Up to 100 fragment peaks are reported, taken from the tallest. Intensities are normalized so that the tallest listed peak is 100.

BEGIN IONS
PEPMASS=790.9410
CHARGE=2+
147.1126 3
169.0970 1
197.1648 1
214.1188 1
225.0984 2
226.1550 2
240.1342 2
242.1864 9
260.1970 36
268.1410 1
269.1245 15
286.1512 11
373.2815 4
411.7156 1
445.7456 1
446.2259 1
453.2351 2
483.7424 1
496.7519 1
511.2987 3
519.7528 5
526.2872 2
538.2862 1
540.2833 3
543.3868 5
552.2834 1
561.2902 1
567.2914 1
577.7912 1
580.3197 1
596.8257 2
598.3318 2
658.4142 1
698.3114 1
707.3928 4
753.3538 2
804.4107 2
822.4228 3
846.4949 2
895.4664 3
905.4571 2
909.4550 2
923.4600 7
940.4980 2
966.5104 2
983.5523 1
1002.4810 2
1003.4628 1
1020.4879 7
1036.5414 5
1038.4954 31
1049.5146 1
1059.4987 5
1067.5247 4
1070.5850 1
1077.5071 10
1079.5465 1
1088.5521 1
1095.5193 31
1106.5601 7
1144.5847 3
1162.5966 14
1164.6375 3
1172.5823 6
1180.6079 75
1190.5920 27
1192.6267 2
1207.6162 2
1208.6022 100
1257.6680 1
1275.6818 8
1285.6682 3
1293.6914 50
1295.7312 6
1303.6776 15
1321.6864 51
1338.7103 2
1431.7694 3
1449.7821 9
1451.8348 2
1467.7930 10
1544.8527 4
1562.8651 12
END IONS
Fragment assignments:
1208.6022 → b_11
1180.6079 → a_11
1321.6864 → b_12
1293.6914 → a_12
260.1970 → y_2
1038.4954 → b_9
1095.5193 → b_10
1190.5920 → b_11-18
1303.6776 → b_12-18
269.1245 → b_2-17
286.1512 → b_2
1077.5071 → b_10-18
242.1864 → y_2-18
1449.7821 → b_13
1020.4879 → b_9-18
1295.7312 → y_12
543.3868 → y_5
519.7528 → b_9^2+
373.2815 → y_3
1067.5247 → a_10
511.2987 → b_4
822.4228 → b_7
1431.7694 → b_13-18
1451.8348 → y_13
905.4571 → b_8-18
804.4107 → b_7-18
226.1550 → internal-PK
598.3318 → b_5
225.0984 → internal-SH
846.4949 → y_8
453.2351 → b_8-18^2+
1070.5850 → y_10
658.4142 → y_6
580.3197 → b_5-18
983.5523 → y_9
411.7156 → b_7^2+
268.1410 → b_2-18
Call: ERPKSHSTDGLIKL (almost certain)
Mods: none
Theoretical neutral mass: 1579.8682 Da
Precursor error: -0.5 ppm
Intensity explained: 79%
Neutral mass: 1579.867 Da
Order not fixed by the main ion series: P3-K4

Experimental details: The origin of the sample is Caenorhabditis elegans. Sample conditions: strain: syp-4::ha(ie29); gfp::cosa-1(meIs8); genotype: HA-tagged SYP-4, GFP-tagged COSA-1; material: meiotic nuclei from germline; time: young adult (48 hours after L1); medium: peptone-enriched nematode growth medium with E. coli OP50; treatment: bait: anti-HA antibody (SYP-4::HA); extract: anti-HA immunoprecipitation, in-gel digestion. For digestion, chymotrypsin was used.